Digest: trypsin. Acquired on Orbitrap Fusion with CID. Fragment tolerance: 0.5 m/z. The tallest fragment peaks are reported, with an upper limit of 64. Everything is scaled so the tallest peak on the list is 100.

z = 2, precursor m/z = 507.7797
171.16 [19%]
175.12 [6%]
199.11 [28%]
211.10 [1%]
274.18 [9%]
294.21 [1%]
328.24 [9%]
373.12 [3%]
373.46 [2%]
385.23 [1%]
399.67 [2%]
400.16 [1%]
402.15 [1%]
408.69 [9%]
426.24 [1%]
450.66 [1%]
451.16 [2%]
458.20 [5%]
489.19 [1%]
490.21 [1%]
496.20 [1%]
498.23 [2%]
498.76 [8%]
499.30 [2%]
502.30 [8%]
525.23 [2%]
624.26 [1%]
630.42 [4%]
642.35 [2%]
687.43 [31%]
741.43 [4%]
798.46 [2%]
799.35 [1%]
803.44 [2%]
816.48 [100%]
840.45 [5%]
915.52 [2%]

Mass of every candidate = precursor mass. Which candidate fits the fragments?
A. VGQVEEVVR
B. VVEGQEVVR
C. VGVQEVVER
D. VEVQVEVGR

The peptide is VVEGQEVVR (B). Count the b and y ions that match: 9 for A, 16 for B, 5 for C and 6 for D.

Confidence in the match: high
Peak assignments:
- y7, 816.48
- y6, 687.43
- b2, 199.11
- a2, 171.16
- y2, 274.18
- b3, 328.24
- y7++, 408.69
- prec-H2O++, 498.76
- y4, 502.30
- y1, 175.12
- b8, 840.45
- y8++, 458.20
- b7, 741.43
- y5, 630.42
- y8, 915.52
- b6, 642.35
- y3, 373.46
- y7-H2O, 798.46
- b4, 385.23